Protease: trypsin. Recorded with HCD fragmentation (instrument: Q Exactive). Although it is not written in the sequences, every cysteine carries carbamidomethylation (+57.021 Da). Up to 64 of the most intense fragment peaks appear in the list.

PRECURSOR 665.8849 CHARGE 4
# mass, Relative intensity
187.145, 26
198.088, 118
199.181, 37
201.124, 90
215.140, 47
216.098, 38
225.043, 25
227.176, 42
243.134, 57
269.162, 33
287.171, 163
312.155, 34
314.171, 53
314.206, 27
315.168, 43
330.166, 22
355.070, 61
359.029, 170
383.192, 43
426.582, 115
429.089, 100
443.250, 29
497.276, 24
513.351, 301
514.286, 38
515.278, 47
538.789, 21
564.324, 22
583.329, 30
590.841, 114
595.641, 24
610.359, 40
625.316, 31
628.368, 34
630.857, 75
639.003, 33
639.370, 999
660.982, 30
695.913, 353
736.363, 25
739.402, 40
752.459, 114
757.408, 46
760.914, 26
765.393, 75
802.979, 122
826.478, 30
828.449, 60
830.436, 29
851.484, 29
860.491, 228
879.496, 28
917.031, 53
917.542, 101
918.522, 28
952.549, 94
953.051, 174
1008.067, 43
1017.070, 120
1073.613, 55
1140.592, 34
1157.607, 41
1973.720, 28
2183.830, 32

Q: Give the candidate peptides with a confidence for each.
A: ASGVSLLEALDTILPPTRPTDKPLR, firm, 99%

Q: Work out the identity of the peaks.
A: int. TI-CO 187.145 | b(3)-H2O 198.088 | int. LL-CO 199.181 | int. SL 201.124 | int. TI 215.140 | b(3) 216.098 | int. LL 227.176 | int. LE 243.134 | a(4) 287.171 | int. LDT-H2O 312.155 | int. LEA 314.171 | int. SLL 314.206 | b(4) 315.168 | int. LDT 330.166 | y(11)(3+) 426.582 | int. SLLE 443.250 | b(6)-H2O 497.276 | y(4) 513.351 | b(6) 515.278 | y(10)(2+) 590.841 | b(7)-H2O 610.359 | b(7) 628.368 | y(11)-NH3(2+) 630.857 | y(11)(2+) 639.370 | y(12)(2+) 695.913 | b(8)-H2O 739.402 | y(13)(2+) 752.459 | b(8) 757.408 | y(14)(2+) 802.979 | y(7) 826.478 | b(9) 828.449 | y(15)-H2O(2+) 851.484 | y(15)(2+) 860.491 | y(16)(2+) 917.031 | y(17)(2+) 952.549 | y(17)(2+) 13C 953.051 | b(20)-H2O(2+) 1008.067 | b(20)(2+) 1017.070 | y(19)(2+) 1073.613 | b(12) 1157.607

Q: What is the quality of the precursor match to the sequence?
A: The calculated m/z equals 665.8800; accordingly, the error equals +7.4 ppm.

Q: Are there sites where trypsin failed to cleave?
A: None.

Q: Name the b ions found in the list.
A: b3, b4, b6, b7, b8, b9, b12 and b20.